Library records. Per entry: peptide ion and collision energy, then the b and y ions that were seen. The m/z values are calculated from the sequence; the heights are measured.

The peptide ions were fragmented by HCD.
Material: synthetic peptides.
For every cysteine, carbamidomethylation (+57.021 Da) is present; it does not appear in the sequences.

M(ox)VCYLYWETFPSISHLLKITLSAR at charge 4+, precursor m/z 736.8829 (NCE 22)
ion 175.119: 0.9 [y1];
ion 247.111: 3.4 [b2];
ion 407.142: 2.0 [b3];
ion 512.647: 18.3 [y14^3];
ion 561.670: 7.1 [y15^3];
ion 570.205: 1.9 [b4];
ion 595.352: 5.6 [y16^3];
ion 638.367: 3.3 [y17^3];
ion 683.289: 6.7 [b5];
ion 700.393: 8.0 [y18^3];
ion 719.941: 3.8 [y13^2];
ion 754.748: 2.6 [y19^3];
ion 768.467: 100.0 [y14^2];
ion 792.442: 2.1 [y20^3];
ion 842.001: 16.1 [y15^2];
ion 846.352: 13.4 [b6];
ion 892.525: 20.9 [y16^2];
ion 900.140: 4.9 [y22^3];
ion 957.046: 6.5 [y17^2];
ion 1032.432: 3.5 [b7];
ion 1050.086: 3.0 [y18^2];
ion 1161.474: 3.6 [b8];
ion 1262.522: 3.5 [b9]

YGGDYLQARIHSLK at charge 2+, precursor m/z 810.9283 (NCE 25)
ion 147.113: 21.1 [y1];
ion 260.197: 20.4 [y2];
ion 347.229: 43.7 [y3];
ion 393.140: 22.1 [b4];
ion 484.288: 18.3 [y4];
ion 556.204: 9.6 [b5];
ion 614.862: 100.0 [y10^2];
ion 637.817: 21.4 [b11^2];
ion 669.288: 9.1 [b6];
ion 681.333: 65.3 [b12^2];
ion 700.886: 18.1 [y12^2];
ion 737.875: 81.6 [b13^2];
ion 753.473: 13.3 [y6];
ion 824.510: 29.0 [y7];
ion 952.569: 36.7 [y8];
ion 1065.653: 16.6 [y9];
ion 1137.569: 22.7 [b10];
ion 1274.628: 51.3 [b11];
ion 1361.660: 12.2 [b12]

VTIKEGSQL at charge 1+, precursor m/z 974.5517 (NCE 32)
ion 201.123: 29.0 [b2];
ion 314.207: 6.1 [b3];
ion 442.302: 24.2 [b4];
ion 533.257: 11.7 [y5];
ion 571.345: 74.6 [b5];
ion 628.366: 37.9 [b6];
ion 661.352: 100.0 [y6];
ion 715.398: 27.7 [b7];
ion 774.436: 35.4 [y7];
ion 843.457: 23.2 [b8];
ion 875.483: 10.4 [y8]